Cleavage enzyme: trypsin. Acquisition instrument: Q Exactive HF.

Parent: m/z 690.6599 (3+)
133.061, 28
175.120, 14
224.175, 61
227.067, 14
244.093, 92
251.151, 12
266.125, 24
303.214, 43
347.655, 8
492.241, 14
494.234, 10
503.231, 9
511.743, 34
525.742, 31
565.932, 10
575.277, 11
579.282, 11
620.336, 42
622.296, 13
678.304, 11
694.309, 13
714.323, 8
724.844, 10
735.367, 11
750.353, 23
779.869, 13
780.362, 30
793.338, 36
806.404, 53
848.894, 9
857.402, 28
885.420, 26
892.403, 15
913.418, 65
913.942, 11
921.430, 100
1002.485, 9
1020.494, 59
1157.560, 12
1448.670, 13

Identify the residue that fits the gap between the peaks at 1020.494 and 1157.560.
Difference 137.066, in line with histidine (H) (residue mass 137.059).

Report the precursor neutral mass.
2068.958 Da, calculated as (m/z − 1.00728) × 3.

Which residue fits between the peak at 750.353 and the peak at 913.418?
A difference of 163.065 is observed; it matches tyrosine (Y), residue mass 163.063.

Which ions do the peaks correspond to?
y2 +RK 303.214; y5 +TTD 620.336; y6 +D 735.367; y7 +A 806.404; y8 +D 921.430; y9 +V 1020.494; y10 +H 1157.560; y10^2 579.282; y13 +AGY 1448.670; y13^2 724.844; y15^2 +HQ 857.402; y16^2 +I 913.942; b2 +DQ 244.093; b4 +IH 494.234; b5 +Q 622.296; b7 +AG 750.353; b8 +Y 913.418; b9^2 +H 525.742; b10^2 +V 575.277; y9-H2O 1002.485; y14-H2O^2 779.869; y14-NH3^2 780.362; y15-NH3^2 848.894; b2-NH3 227.067; a8 885.420; internal-IH 251.151; internal-HQ 266.125

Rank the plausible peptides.
DQIHQAGYHVDADTTDRK - 99%

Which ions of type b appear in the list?
b2, b4, b5, b7, b8, b9 and b10.

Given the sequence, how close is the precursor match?
Calc. m/z 690.6594, error +0.8 ppm.

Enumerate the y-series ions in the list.
y2, y5, y6, y7, y8, y9, y10, y13, y15 and y16.